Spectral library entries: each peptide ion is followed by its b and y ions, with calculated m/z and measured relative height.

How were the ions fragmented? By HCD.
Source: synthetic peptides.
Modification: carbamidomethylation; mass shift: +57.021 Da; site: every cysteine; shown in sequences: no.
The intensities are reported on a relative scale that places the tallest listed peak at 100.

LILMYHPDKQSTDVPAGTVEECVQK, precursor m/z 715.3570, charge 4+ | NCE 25
147.113, 12 [y1]
227.175, 39 [b2]
275.171, 8 [y2]
340.259, 9 [b3]
374.240, 5 [y3]
396.681, 3 [y6 2+]
446.216, 16 [y7 2+]
471.300, 3 [b4]
496.740, 3 [y8 2+]
525.250, 3 [y9 2+]
534.270, 13 [y4]
580.299, 1 [b15 3+]
603.978, 3 [b16 3+]
609.295, 27 [y11 2+]
634.363, 2 [b5]
656.668, 4 [b18 3+]
663.313, 36 [y5]
664.318, 10 [y18 3+]
714.371, 2 [b12 2+]
771.422, 4 [b6]
771.885, 6 [b13 2+]
792.356, 100 [y6]
821.419, 32 [b14 2+]
878.084, 7 [y23 3+]
891.424, 23 [y7]
905.464, 11 [b16 2+]
933.975, 19 [b17 2+]
983.502, 2 [b8]
984.498, 32 [b18 2+]
992.472, 5 [y8]
1034.033, 6 [b19 2+]
1049.493, 10 [y9]
1098.554, 3 [b20 2+]
1120.530, 5 [y10]
1163.075, 3 [b21 2+]
1217.583, 7 [y11]
1243.091, 2 [b22 2+]
1542.762, 1 [b13]
1641.830, 5 [b14]

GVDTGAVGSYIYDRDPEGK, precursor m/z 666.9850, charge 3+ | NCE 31
147.113, 10 [y1]
157.097, 57 [b2]
204.134, 38 [y2]
272.124, 29 [b3]
333.177, 4 [y3]
351.182, 1 [y6 2+]
373.172, 15 [b4]
430.230, 100 [y4]
490.228, 2 [y8 2+]
501.230, 11 [b6]
545.257, 3 [y5]
546.770, 3 [y9 2+]
600.299, 3 [b7]
628.301, 6 [y10 2+]
671.817, 12 [y11 2+]
700.328, 81 [y12 2+]
701.358, 24 [y6]
749.862, 59 [y13 2+]
785.381, 30 [y14 2+]
813.892, 77 [y15 2+]
816.385, 11 [y7]
864.415, 41 [y16 2+]
921.929, 75 [y17 2+]
979.448, 33 [y8]
1092.532, 17 [y9]
1255.595, 10 [y10]
1298.590, 8 [b13]
1342.627, 6 [y11]
1399.649, 20 [y12]
1498.717, 5 [y13]

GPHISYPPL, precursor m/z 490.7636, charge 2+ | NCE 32
132.102, 2 [y1]
229.155, 100 [y2]
292.140, 11 [b3]
326.207, 58 [y3]
328.164, 2 [b6 2+]
376.690, 14 [b7 2+]
405.224, 7 [b4]
492.257, 7 [b5]
655.320, 38 [b6]
752.373, 11 [b7]

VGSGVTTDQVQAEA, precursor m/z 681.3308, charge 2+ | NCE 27
157.097, 35 [b2]
219.098, 54 [y2]
244.129, 14 [b3]
290.135, 23 [y3]
301.151, 20 [b4]
400.219, 23 [b5]
418.193, 10 [y4]
501.267, 8 [b6]
602.314, 14 [b7]
717.341, 15 [b8]
845.400, 45 [b9]
944.468, 100 [b10]
1061.511, 48 [y10]
1072.527, 46 [b11]
1118.532, 34 [y11]
1143.564, 17 [b12]

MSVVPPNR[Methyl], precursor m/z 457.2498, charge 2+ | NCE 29
189.135, 3 [y1]
219.080, 10 [b2]
249.145, 17 [y4 2+]
298.679, 1 [y5 2+]
318.148, 19 [b3]
400.230, 5 [y3]
417.217, 2 [b4]
497.283, 100 [y4]
596.352, 24 [y5]
695.420, 14 [y6]
782.452, 13 [y7]

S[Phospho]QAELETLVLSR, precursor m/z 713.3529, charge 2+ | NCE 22
175.119, 11 [y1]
262.151, 34 [y2]
296.064, 33 [b2]
367.101, 38 [b3]
375.235, 63 [y3]
474.303, 40 [y4]
496.144, 42 [b4]
565.824, 11 [y10 2+]
587.388, 16 [y5]
609.228, 10 [b5]
688.435, 51 [y6]
817.478, 76 [y7]
930.562, 100 [y8]
952.402, 9 [b8]
1059.604, 93 [y9]
1130.642, 50 [y10]
1164.555, 8 [b10]

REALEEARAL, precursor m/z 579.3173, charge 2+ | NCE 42
132.102, 32 [y1]
203.139, 28 [y2]
286.151, 19 [b2]
300.161, 6 [b5 2+]
357.188, 22 [b3]
359.240, 9 [y3]
364.682, 3 [b6 2+]
430.277, 100 [y4]
470.272, 37 [b4]
478.251, 39 [b8 2+]
513.770, 5 [b9 2+]
559.320, 28 [y5]
599.315, 96 [b5]
688.362, 29 [y6]
728.357, 97 [b6]
799.394, 50 [b7]
801.446, 23 [y7]
872.484, 45 [y8]
1001.526, 30 [y9]

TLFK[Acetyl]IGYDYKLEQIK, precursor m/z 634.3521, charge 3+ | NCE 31
147.113, 40 [y1]
215.139, 58 [b2]
260.197, 15 [y2]
379.742, 8 [y6 2+]
388.255, 6 [y3]
461.274, 40 [y7 2+]
517.298, 16 [y4]
518.787, 7 [y8 2+]
532.313, 7 [b4]
600.319, 9 [y9 2+]
628.830, 69 [y10 2+]
630.382, 40 [y5]
685.372, 100 [y11 2+]
758.477, 21 [y6]
770.424, 51 [y12 2+]
843.959, 89 [y13 2+]
921.540, 25 [y7]
1036.567, 25 [y8]
1199.631, 9 [y9]
1256.652, 83 [y10]
1369.736, 52 [y11]

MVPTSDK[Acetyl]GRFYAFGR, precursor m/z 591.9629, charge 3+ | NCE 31
175.119, 1 [y1]
231.116, 6 [b2]
379.209, 1 [y3]
450.246, 1 [y4]
487.254, 2 [y8 2+]
572.307, 18 [y9 2+]
629.820, 4 [y10 2+]
673.336, 39 [y11 2+]
723.860, 50 [y12 2+]
760.378, 2 [y6]
772.386, 100 [y13 2+]
821.920, 2 [y14 2+]

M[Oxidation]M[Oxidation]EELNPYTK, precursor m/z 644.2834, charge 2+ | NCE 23
147.113, 16 [y1]
248.160, 28 [y2]
295.078, 59 [b2]
411.224, 6 [y3]
424.121, 20 [b3]
508.277, 100 [y4]
553.163, 29 [b4]
570.766, 10 [y9 2+]
622.320, 51 [y5]
666.247, 25 [b5]
735.404, 33 [y6]
780.290, 45 [b6]
864.446, 48 [y7]
877.343, 2 [b7]
993.489, 66 [y8]
1040.406, 8 [b8]
1140.524, 8 [y9]
1141.454, 7 [b9]

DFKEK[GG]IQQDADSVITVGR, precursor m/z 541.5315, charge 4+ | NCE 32
175.119, 5 [y1]
216.632, 3 [y4 2+]
232.140, 13 [y2]
263.103, 3 [b2]
273.174, 5 [y5 2+]
331.209, 27 [y3]
391.198, 2 [b3]
432.257, 100 [y4]
520.240, 3 [b4]
545.341, 55 [y5]
566.293, 2 [b8 2+]
623.807, 4 [b9 2+]
644.409, 2 [y6]
659.325, 4 [b10 2+]
716.839, 7 [b11 2+]
731.441, 1 [y7]
760.355, 10 [b12 2+]
762.378, 5 [b5]
809.889, 3 [b13 2+]
875.462, 7 [b6]
1003.521, 4 [b7]
1131.579, 2 [b8]
1246.606, 1 [b9]